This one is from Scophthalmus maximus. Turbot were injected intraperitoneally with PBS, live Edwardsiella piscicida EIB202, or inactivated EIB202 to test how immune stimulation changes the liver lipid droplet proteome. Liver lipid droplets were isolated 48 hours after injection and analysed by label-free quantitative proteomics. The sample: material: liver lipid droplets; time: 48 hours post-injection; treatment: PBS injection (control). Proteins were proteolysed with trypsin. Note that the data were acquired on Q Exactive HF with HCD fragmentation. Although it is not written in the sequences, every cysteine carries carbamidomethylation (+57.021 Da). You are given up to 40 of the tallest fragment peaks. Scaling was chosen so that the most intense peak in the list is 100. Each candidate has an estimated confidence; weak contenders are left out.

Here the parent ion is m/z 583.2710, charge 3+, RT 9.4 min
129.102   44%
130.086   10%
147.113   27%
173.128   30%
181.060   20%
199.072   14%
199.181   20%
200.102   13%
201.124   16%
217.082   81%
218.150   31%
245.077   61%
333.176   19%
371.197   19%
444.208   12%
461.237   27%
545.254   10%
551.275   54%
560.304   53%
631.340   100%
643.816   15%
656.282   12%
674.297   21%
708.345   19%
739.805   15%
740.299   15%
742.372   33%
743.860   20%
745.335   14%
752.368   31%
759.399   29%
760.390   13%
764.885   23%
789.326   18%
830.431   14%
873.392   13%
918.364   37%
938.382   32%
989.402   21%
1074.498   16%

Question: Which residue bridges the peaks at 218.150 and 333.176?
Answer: They sit 115.026 apart, and that matches aspartate (D) (residue mass 115.027).

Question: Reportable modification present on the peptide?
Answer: No reportable modification.

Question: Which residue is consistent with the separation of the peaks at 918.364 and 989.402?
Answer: The spacing of 71.038 matches alanine (A), whose residue mass is 71.037.

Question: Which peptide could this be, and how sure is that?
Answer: DESDKVDEAQAVQDAK (99%)

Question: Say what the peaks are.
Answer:
631.340	y6+
217.082	a2+
245.077	b2+
560.304	y5+
129.102	y1-H2O+
918.364	b8+
742.372	y7-NH3+
752.368	y14++
218.150	y2+
759.399	y7+
461.237	y4+
147.113	y1+
989.402	b9+
674.297	b6+
743.860	y14-NH3++
371.197	y7-H2O++
333.176	y3+
789.326	b7+
201.124	y2-NH3+
1074.498	y10+
830.431	y8+
200.102	AQ internal
444.208	y4-NH3+
656.282	b6-H2O+
130.086	y1-NH3+

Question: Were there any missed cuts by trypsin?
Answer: The count is 1, after K5.